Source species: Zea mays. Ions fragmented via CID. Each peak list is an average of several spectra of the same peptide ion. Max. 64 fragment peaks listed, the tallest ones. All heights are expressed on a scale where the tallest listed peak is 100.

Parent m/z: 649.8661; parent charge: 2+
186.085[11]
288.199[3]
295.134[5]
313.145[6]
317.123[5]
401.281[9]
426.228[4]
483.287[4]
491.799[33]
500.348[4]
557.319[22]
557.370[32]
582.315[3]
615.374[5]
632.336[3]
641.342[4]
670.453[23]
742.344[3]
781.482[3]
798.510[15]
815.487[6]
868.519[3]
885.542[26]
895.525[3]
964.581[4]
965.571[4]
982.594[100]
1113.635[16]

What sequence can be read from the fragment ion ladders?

At charge 2+, a precursor m/z of 649.8661 gives a neutral mass of 1297.718 Da.

y fragments, read from the C-terminus, starting with one water and one proton (19.018):
y2 288.199: +269.181 = a gap that fits L/I + R (order open)
y3 401.281: +113.082 = L/I
y4 500.348: +99.067 = V
y5 557.370: +57.022 = G
y6 670.453: +113.083 = L/I
y7 798.510: +128.057 = Q
y8 885.542: +87.032 = S
y9 982.594: +97.052 = P
y10 1113.635: +131.041 = M
From: last y ion; to: whole peptide (MH+); difference: 185.09 = a gap that fits A + N, or G + Q (order open)

The b-ion series, read from the N-terminus, with a start of 1.007 (one proton):
b2 186.085: +185.078 = a gap that fits A + N, or G + Q (order open)
b3 317.123: +131.038 = M
b 742.344: +425.221 = residues not identified by this step

These steps get as far as [185.078]MPSQLGVL[269.181], leaving the gaps open. L is written for L/I.

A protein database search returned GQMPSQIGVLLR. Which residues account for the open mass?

GQ accounts for the 185.078 gap (calc. 185.080).
LR accounts for the 269.181 gap (calc. 269.185).
Its calculated mass is 1297.718 Da, and the precursor gives 1297.718.

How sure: secure
Marked peaks: 288.20 is y2, 401.28 is y3, 500.35 is y4, 557.37 is y5, 670.45 is y6, 798.51 is y7, 885.54 is y8, 982.59 is y9, 491.80 is y9++, 1113.64 is y10, 557.32 is y10++, 186.09 is b2, 317.12 is b3, 742.34 is b7, 781.48 is y7-NH3, 868.52 is y8-NH3, 964.58 is y9-H2O, 965.57 is y9-NH3, 483.29 is y9-NH3++, 641.34 is prec-NH3++, 295.13 is internal PSQ-H2O, 313.15 is internal PSQ, 426.23 is internal PSQI, 582.32 is internal PSQIGV